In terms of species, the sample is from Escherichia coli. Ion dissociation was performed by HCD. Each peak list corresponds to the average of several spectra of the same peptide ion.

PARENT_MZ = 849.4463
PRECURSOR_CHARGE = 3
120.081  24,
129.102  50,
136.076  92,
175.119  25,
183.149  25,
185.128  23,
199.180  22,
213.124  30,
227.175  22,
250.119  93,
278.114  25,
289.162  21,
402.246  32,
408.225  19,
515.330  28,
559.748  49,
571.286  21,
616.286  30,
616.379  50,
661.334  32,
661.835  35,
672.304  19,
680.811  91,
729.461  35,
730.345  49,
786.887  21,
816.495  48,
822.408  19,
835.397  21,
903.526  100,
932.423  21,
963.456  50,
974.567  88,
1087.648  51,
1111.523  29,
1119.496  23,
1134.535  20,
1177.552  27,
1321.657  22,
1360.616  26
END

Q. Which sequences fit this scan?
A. NINRDM[+15.9949]ATGEIEVLASSLTIINR, near certain

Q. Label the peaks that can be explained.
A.
175.12: y1
185.13: int LA
199.18: int II-CO
227.18: int II
289.16: y2
402.25: y3
515.33: y4
559.75: b10++
616.29: b11++
616.38: y5
672.30: b12-NH3++
680.81: b12++
729.46: y6
730.35: b13++
786.89: b14++
816.50: y7
822.41: b15++
903.53: y8
932.42: b8
974.57: y9
1087.65: y10
1360.62: b12

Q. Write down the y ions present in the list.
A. y1, y2, y3, y4, y5, y6, y7, y8, y9 and y10.